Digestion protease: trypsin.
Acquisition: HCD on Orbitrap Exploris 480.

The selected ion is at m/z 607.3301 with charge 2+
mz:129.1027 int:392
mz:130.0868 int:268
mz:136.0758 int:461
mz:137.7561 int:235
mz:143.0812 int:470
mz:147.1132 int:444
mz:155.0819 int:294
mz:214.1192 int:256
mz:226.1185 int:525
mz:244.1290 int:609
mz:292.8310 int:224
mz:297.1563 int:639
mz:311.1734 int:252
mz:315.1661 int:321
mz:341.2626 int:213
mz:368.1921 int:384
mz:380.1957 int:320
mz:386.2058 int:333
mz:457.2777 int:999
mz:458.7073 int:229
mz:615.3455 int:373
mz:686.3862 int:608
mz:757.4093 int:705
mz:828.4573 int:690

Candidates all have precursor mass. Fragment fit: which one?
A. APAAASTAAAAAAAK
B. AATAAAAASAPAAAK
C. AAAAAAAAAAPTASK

B

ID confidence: confident
Labelled peaks: 147.11: y_1, 457.28: y_5, 615.35: y_7, 686.39: y_8, 828.46: y_10, 143.08: b_2, 244.13: b_3, 315.17: b_4, 386.21: b_5, 129.10: y_1-H2O, 130.09: y_1-NH3, 226.12: b_3-H2O, 297.16: b_4-H2O, 368.19: b_5-H2O, 214.12: internal-AAA, 311.17: internal-APAA